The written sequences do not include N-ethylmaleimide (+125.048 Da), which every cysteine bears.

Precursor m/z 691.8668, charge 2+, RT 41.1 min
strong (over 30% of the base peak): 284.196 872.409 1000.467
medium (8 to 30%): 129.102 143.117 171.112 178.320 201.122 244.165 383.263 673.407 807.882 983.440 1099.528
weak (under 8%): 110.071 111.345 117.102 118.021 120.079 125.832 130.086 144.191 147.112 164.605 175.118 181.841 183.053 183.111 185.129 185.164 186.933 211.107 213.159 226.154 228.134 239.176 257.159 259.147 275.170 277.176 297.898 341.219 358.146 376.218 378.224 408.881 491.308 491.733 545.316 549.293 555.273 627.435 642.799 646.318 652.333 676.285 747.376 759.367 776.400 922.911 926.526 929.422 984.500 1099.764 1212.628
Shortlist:
1. AVLVQPVNEEER [0.99]
Theoretical neutral mass: 1381.7201 Da | Precursor error: -0.8 ppm | Share of listed intensity explained: 54% | Bond coverage: 6 of 11 | Measured neutral mass: 1381.719 Da | Peptide ends: one end was not made by the enzyme | Residues whose order the peaks leave open: A1-V2, P6-V7, N8-E11
Annotated peaks:
- 872.409: y7
- 1000.467: y8
- 284.196: b3
- 1099.528: y9
- 983.440: y8-NH3
- 171.112: b2
- 143.117: a2
- 383.263: b4
- 491.733: y8-H2O 2+
- 213.159: internal VL
- 676.285: y5
- 228.134: internal VQ
- 341.219: internal LVQ
- 1212.628: y10
- 175.118: y1
- 185.164: internal VL-CO

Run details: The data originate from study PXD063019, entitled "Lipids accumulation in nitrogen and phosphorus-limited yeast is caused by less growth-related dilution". Species listed for the study: Yarrowia lipolytica and Rhodotorula toruloides. Conditions of this sample: strain: IFO0880; material: cells; method: label-free data-dependent acquisition, Orbitrap Fusion Lumos. Digested with trypsin. Fragmentation was done with HCD.